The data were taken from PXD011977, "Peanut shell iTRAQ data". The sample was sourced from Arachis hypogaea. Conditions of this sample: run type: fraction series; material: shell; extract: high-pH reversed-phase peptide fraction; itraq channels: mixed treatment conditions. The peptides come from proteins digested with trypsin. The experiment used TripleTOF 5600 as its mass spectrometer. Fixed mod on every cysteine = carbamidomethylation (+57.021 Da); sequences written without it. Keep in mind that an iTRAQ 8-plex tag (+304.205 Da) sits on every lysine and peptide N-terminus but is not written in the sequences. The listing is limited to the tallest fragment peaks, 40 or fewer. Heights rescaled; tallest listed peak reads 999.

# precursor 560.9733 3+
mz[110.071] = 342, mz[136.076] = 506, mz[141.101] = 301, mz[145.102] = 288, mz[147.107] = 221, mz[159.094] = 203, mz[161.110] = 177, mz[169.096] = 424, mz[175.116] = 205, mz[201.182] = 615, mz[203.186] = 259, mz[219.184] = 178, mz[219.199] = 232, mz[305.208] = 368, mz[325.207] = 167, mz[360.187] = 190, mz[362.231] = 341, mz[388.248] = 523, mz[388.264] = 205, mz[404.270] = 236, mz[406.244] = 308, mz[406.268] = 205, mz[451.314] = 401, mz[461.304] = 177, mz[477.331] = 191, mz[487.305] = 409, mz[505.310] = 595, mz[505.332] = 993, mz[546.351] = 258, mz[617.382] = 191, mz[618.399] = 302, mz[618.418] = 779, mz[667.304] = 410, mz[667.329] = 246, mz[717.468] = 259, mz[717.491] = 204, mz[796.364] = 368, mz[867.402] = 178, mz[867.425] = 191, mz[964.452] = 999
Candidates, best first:
1) TVIVPAESGYGQR: almost certain
Chemical formula: C67[13C]7H121N20[15N]O23; Theoretical neutral mass: 1679.9149 Da; Mass error: -10.0 ppm; Bond coverage: 8 of 12; Organism: Arachis hypogaea; Order not fixed by the main ion series: S8-Q12
Peaks accounted for: 175.116 -> y1, 667.304 -> y6, 796.364 -> y7, 867.402 -> y8, 964.452 -> y9, 406.268 -> b1, 505.332 -> b2, 618.418 -> b3, 717.491 -> b4, 477.331 -> a2, 141.101 -> int(PA-CO), 169.096 -> int(PA), 136.076 -> immonium Y